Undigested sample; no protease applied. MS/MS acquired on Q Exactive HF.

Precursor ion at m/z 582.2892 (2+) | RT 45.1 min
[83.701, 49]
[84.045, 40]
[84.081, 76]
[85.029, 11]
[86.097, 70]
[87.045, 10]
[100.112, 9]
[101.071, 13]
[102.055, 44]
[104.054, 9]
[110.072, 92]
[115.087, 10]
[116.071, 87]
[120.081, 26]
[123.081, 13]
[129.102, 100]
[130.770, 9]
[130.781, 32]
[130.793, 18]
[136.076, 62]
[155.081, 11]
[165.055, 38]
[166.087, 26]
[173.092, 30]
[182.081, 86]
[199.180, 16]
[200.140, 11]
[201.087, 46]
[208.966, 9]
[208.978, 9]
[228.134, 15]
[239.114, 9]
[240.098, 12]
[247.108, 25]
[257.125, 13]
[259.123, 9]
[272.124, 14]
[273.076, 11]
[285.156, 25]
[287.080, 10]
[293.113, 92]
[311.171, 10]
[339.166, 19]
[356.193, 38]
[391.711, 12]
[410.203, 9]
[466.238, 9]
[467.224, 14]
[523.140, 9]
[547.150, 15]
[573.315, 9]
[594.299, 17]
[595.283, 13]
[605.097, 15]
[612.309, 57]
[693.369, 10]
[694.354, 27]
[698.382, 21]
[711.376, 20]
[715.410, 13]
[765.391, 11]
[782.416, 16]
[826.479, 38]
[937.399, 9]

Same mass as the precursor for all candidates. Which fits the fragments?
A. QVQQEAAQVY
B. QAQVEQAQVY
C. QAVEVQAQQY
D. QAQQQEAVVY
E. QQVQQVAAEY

E fits best. A count of matched b and y ions gives 3 for A, 1 for B, 1 for C, 1 for D and 6 for E.

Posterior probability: 0.99
Annotated peaks: [(84.045, "imm. E-H2O"), (101.071, "a1"), (102.055, "imm. E"), (136.076, "imm. Y"), (182.081, "y1"), (239.114, "b2-H2O"), (240.098, "b2-NH3"), (257.125, "b2"), (272.124, "AAE internal"), (293.113, "y2-H2O"), (339.166, "b3-NH3"), (356.193, "b3"), (466.238, "b4-H2O"), (467.224, "b4-NH3"), (594.299, "b5-H2O"), (595.283, "b5-NH3"), (612.309, "b5"), (693.369, "b6-H2O"), (694.354, "b6-NH3"), (711.376, "b6"), (765.391, "b7-NH3"), (782.416, "b7")]